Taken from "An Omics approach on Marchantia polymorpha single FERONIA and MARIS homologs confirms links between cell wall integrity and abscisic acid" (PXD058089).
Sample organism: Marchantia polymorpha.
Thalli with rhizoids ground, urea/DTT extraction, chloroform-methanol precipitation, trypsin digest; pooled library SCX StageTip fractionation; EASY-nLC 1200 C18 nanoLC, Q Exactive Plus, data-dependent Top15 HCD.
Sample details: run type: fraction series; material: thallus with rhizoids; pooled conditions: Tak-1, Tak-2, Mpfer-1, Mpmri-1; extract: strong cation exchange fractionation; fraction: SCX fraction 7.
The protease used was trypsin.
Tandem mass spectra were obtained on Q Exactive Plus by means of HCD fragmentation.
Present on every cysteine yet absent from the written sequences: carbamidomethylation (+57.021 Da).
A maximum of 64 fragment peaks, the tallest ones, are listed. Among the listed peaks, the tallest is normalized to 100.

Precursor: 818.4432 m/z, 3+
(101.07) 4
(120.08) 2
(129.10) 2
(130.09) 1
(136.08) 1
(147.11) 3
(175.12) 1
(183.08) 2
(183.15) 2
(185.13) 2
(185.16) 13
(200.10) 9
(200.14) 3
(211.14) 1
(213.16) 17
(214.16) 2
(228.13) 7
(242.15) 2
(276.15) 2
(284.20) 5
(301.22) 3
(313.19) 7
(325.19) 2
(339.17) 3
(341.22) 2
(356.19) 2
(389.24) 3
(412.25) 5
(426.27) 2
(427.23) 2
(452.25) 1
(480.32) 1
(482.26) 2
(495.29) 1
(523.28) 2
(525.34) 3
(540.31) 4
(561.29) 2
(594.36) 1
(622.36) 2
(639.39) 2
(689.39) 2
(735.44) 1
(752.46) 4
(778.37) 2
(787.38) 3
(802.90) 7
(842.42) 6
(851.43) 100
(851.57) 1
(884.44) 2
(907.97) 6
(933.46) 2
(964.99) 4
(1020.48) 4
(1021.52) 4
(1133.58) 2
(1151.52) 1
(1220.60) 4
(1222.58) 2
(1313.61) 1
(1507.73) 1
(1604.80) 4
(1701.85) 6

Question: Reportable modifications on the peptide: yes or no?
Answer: No, none to report.

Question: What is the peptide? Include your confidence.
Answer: VLAQLNLPPSSLSLSDEKGDLEK (prob. 99%)

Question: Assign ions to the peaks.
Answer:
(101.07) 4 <Q immonium>
(120.08) 2 <?>
(129.10) 2 <y1-H2O>
(130.09) 1 <y1-NH3>
(136.08) 1 <?>
(147.11) 3 <y1>
(175.12) 1 <?>
(183.08) 2 <?>
(183.15) 2 <int. LP-CO>
(185.13) 2 <int. LA>
(185.16) 13 <a2>
(200.10) 9 <int. AQ>
(200.14) 3 <int. LN-CO>
(211.14) 1 <int. LP>
(213.16) 17 <b2>
(214.16) 2 <int. QL-CO>
(228.13) 7 <int. LN>
(242.15) 2 <int. QL>
(276.15) 2 <y2>
(284.20) 5 <b3>
(301.22) 3 <?>
(313.19) 7 <int. LAQ>
(325.19) 2 <int. NLP>
(339.17) 3 <?>
(341.22) 2 <int. LNL>
(356.19) 2 <int. QLN>
(389.24) 3 <y3>
(412.25) 5 <b4>
(426.27) 2 <int. LAQL>
(427.23) 2 <int. AQLN>
(452.25) 1 <?>
(480.32) 1 <?>
(482.26) 2 <int. PPSSL>
(495.29) 1 <?>
(523.28) 2 <?>
(525.34) 3 <b5>
(540.31) 4 <?>
(561.29) 2 <y5>
(594.36) 1 <?>
(622.36) 2 <b6-NH3>
(639.39) 2 <b6>
(689.39) 2 <y6>
(735.44) 1 <b7-NH3>
(752.46) 4 <b7>
(778.37) 2 <?>
(787.38) 3 <?>
(802.90) 7 <y15++>
(842.42) 6 <y16-H2O++>
(851.43) 100 <y16++>
(851.57) 1 <?>
(884.44) 2 <?>
(907.97) 6 <y17++>
(933.46) 2 <y8>
(964.99) 4 <y18++>
(1020.48) 4 <y9>
(1021.52) 4 <y19++>
(1133.58) 2 <y10>
(1151.52) 1 <?>
(1220.60) 4 <y11>
(1222.58) 2 <?>
(1313.61) 1 <?>
(1507.73) 1 <?>
(1604.80) 4 <y15>
(1701.85) 6 <y16>

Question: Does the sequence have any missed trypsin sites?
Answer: 1 found, after K18.

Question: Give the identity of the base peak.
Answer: The signal at m/z 851.43 is annotated y16++: the last 16 residues (PPSSLSLSDEKGDLEK), charge 2+.

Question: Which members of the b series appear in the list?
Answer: b2, b3, b4, b5, b6 and b7.